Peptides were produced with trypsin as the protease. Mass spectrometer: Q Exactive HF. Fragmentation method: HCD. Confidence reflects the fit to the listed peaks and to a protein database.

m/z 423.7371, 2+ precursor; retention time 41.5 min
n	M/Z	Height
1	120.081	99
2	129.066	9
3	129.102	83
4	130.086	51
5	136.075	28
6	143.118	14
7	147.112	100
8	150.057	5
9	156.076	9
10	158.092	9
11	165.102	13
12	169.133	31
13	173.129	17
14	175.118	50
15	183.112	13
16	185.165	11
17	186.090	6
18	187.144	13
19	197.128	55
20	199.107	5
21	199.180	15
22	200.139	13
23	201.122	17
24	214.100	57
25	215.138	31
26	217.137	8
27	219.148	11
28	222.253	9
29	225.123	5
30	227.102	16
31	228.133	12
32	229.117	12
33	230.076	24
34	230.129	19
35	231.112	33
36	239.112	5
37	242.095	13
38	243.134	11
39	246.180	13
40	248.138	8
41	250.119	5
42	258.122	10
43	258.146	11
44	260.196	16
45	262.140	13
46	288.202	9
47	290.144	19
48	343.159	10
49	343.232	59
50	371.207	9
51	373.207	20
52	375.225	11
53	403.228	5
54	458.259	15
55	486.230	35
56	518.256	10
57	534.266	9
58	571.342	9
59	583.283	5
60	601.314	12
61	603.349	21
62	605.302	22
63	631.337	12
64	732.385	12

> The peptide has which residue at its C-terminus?
Residue: lysine (K).

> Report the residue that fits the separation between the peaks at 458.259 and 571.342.
The separation is 113.083, consistent with leucine or isoleucine (L/I) at residue mass 113.084.

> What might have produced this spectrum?
1) QFLDPVK | 99%

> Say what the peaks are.
y1 (147.112) | immonium F (120.081) | y1-18 (129.102) | y3 (343.232) | y1-17 (130.086) | b4-18 (486.230) | y4 (458.259) | y2 (246.180) | b2-18 (258.122) | b3-18 (371.207) | y5 (571.342) | a2 (248.138) | b5-18 (583.283)

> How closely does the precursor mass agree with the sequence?
Calculated m/z 423.7396 implies an error of -6.0 ppm.

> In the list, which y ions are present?
y1, y2, y3, y4 and y5.

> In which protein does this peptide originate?
Midasin (Mdn1, A2ANY6), residues 3913 to 3919.